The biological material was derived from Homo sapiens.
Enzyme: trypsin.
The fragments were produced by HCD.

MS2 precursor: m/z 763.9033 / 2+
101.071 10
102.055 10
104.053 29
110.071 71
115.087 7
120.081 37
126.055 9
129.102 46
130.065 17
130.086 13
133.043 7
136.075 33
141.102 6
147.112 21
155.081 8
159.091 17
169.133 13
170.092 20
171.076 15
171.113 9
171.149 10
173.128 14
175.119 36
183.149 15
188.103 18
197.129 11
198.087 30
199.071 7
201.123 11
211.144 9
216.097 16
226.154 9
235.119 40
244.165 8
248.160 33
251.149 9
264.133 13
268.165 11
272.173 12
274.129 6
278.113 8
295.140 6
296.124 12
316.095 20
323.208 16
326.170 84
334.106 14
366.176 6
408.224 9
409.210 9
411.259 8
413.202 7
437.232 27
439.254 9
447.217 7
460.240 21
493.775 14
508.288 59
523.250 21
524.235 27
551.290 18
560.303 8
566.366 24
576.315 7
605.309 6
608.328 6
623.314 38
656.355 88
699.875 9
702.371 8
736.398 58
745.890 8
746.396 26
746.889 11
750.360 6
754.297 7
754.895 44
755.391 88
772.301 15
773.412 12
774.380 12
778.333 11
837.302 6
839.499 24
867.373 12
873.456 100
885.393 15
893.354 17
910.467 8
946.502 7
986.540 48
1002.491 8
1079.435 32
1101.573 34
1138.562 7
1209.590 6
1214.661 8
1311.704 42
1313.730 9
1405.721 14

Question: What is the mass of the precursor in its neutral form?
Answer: M = (m/z − 1.00728) × 2 = 1525.792 Da.

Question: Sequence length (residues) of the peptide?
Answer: Residues: 13.

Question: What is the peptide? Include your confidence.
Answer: QSPLDIHLDSFVR (prob. 0.99)

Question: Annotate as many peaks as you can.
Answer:
175.119: y1+
508.288: y4+
623.314: y5+
736.398: y6+
873.456: y7+
437.232: y7++
986.540: y8+
493.775: y8++
1101.573: y9+
551.290: y9++
1214.661: y10+
1311.704: y11+
656.355: y11++
699.875: y12++
216.097: b2+
605.309: y5-H2O+
198.087: b2-H2O+
199.071: b2-NH3+
295.140: b3-H2O+
296.124: b3-NH3+
408.224: b4-H2O+
409.210: b4-NH3+
523.250: b5-H2O+
524.235: b5-NH3+
774.380: b7-NH3+
1002.491: b9-NH3+
101.071: a1+
188.103: a2+
754.895: p-H2O++
755.391: p-NH3++
183.149: int(PL-CO)
211.144: int(PL)
251.149: int(IH)
326.170: int(PLD)
366.176: int(DIH)
413.202: int(SPLD)
439.254: int(PLDI)
576.315: int(PLDIH)
110.071: immonium H
120.081: immonium F

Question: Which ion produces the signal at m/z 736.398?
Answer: mz=736.398; ion=y6+; description=the last 6 residues (LDSFVR), charge 1+

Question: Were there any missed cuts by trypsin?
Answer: Zero missed sites.